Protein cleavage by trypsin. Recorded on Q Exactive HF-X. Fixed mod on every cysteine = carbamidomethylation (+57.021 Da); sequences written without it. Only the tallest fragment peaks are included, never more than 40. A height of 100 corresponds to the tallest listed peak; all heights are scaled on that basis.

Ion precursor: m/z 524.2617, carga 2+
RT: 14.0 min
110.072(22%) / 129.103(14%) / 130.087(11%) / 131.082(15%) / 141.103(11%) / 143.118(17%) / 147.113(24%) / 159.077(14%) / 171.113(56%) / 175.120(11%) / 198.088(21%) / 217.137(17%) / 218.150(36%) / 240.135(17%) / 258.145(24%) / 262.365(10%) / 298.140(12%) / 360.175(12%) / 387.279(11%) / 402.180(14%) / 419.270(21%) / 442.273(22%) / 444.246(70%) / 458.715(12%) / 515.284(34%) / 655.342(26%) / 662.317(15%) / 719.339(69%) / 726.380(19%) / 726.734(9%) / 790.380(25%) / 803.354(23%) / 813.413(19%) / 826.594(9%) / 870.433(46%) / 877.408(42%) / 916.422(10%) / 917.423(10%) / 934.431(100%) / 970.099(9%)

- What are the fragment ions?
  y1 +K 147.113, y2 +A 218.150, y4 +PE 444.246, y5 +A 515.284, y6 +M[Oxidation] 662.317, y7 +G 719.339, y7(2+) 360.175, y8 +A 790.380, y9 +S 877.408, y10 +G 934.431, b2 +IG 171.113, b3 +S 258.145, y1-H2O 129.103, y1-NH3 130.087, y7-CH4SO 655.342, y8-CH4SO 726.380, y9-CH4SO 813.413, y10-CH4SO 870.433, y10-H2O 916.422, y10-H2O(2+) 458.715, b3-H2O 240.135, a2 143.118, int. SA-CO 131.082, int. SA 159.077, int. APE 298.140, y10-H2O+i 917.423

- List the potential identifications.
  IGSAGM[Oxidation]APEAK
Match probability: 99%

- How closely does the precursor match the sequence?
  Calculated m/z: 524.2606; error: +2.1 ppm.

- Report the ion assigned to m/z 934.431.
  m/z 934.431 = y10; the last 10 residues (GSAGMAPEAK), charge 1+.

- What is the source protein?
  Possible conserved exported protein (Rv0309, O07236, Mycobacterium tuberculosis), residues 77 to 87.

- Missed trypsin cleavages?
  No missed sites.